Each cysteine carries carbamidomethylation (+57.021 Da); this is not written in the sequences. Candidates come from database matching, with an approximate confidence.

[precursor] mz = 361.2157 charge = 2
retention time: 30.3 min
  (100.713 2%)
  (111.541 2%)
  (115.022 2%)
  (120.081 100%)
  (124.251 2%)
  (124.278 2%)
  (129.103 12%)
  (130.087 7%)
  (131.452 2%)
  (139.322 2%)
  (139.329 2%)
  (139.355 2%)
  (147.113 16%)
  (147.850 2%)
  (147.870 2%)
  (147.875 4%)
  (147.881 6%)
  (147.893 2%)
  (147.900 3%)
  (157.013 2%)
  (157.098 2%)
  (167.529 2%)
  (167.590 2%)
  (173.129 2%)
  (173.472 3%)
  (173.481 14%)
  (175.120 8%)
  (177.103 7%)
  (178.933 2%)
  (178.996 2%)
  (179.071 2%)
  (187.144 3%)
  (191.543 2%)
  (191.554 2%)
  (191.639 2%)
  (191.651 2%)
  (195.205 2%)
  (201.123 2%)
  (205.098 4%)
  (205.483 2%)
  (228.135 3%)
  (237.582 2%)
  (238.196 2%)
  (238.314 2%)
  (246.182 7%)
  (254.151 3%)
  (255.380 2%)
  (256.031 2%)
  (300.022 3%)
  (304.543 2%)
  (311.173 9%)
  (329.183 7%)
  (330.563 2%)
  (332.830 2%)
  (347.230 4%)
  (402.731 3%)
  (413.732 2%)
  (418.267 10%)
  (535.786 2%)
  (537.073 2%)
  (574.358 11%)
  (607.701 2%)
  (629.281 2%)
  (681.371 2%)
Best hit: FGVATVK
Conf.: near certain, 99%
Runners-up: n/a
Mods: none; Molecular formula: C34H56N8O9; Calculated mass: 720.4170 Da; Precursor error: -0.2 ppm; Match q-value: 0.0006; Source protein: HTH OST-type domain-containing protein (DVU_0091, Q72FX2); Protein positions: 27-33; Taxon: Nitratidesulfovibrio vulgaris; Order not fixed by the main ion series: none
Marked peaks:
120.08: Imm-F
129.10: y1-H2O
130.09: y1-NH3
147.11: y1
157.10: int(GV)
177.10: a2
201.12: y4-NH3(2+)
205.10: b2
228.14: int(GVA)
246.18: y2
329.18: int(GVAT)
347.23: y3
418.27: y4
574.36: y6

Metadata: The specimen is from Nitratidesulfovibrio vulgaris str. Hildenborough. Sample conditions: strain: Hildenborough DSM 644; material: whole cell pellet; treatment: no sulfamethoxazole; dose: 0 µM; medium: hydrogen, acetate, sulfate; time: day 31, late stationary phase; extract: tryptic digest of crude extract. Enzyme used for proteolysis: trypsin. Instrument: Orbitrap Fusion (fragmentation by HCD).